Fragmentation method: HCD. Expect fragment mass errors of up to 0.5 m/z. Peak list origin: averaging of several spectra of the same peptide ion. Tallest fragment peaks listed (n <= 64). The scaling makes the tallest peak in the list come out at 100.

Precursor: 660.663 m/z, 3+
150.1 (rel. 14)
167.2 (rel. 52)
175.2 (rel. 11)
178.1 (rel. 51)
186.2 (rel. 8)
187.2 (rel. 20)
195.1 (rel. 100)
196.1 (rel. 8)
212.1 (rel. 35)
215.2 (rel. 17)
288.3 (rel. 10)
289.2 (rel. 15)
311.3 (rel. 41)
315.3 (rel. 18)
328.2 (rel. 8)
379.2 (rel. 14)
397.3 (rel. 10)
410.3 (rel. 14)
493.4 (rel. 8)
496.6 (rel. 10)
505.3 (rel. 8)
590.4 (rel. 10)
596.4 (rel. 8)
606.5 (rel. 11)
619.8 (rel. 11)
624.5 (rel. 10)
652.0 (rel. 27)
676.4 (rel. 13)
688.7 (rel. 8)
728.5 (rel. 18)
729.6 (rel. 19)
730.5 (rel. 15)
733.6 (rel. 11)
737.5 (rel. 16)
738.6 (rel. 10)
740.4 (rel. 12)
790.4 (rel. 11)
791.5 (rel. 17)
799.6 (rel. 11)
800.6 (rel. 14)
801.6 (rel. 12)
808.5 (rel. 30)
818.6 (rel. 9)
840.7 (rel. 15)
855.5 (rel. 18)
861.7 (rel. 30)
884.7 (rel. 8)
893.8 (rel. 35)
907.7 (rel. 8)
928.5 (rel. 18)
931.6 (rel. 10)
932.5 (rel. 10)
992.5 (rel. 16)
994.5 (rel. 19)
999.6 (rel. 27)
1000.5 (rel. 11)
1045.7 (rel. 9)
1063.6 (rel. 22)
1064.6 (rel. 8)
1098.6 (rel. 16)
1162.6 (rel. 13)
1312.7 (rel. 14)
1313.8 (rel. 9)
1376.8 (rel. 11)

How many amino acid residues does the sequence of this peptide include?
The peptide is 18 residues long.

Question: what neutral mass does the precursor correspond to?
Neutral mass: 1978.967 Da; formula: (m/z − 1.00728) × 3.

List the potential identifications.
1) GHPNVVTLVAHDVFDM[Oxidation]GR (near certain)

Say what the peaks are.
- b2, 195.1
- a2, 167.2
- y16++, 893.8
- y9, 1063.6
- y13-H2O++, 729.6
- y7, 855.5
- y2-NH3, 215.2
- y8, 992.5
- y3, 379.2
- b8-H2O, 800.6
- y10, 1162.6
- y6, 740.4
- y1, 175.2
- y12, 1376.8
- b14+++ or y8++, 496.6
- b8, 818.6
- b5, 505.3
- y16-H2O++, 884.7
- y9 M+1, 1064.6
- y12++, 688.7
- y16+++, 596.4